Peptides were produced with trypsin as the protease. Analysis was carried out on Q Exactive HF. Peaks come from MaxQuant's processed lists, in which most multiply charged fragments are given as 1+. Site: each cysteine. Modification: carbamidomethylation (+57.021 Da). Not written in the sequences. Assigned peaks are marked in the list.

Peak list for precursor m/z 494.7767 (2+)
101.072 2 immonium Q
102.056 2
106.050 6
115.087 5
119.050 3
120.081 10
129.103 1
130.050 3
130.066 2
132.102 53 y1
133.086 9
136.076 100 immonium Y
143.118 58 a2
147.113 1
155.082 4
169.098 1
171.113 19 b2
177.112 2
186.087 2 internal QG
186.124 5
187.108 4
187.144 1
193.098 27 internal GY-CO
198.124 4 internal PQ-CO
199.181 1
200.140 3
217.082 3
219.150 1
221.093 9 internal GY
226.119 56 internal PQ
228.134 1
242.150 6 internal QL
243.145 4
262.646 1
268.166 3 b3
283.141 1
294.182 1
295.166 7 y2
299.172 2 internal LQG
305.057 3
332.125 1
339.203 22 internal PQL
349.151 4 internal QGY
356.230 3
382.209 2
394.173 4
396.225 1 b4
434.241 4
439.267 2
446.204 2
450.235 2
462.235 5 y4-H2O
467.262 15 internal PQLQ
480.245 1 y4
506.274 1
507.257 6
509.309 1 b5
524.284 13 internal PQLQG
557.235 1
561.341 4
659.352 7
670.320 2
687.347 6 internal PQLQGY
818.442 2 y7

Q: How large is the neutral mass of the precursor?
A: Result 987.539 Da; calc: (m/z − 1.00728) × 2.

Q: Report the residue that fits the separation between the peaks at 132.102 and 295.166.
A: The interval measures 163.064 and matches tyrosine (Y), residue mass 163.063.

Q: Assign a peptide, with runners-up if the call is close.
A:
* AVPQLQGYL (confident, 98%)

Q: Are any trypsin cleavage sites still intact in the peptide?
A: None.

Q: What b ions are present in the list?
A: b2, b3, b4 and b5.

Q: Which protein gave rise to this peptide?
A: Large ribosomal subunit protein eL6 (Rpl6, P47911), residues 271 to 279.

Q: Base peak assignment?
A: The peak at m/z 136.076 belongs to immonium Y, i.e. the immonium ion of tyrosine.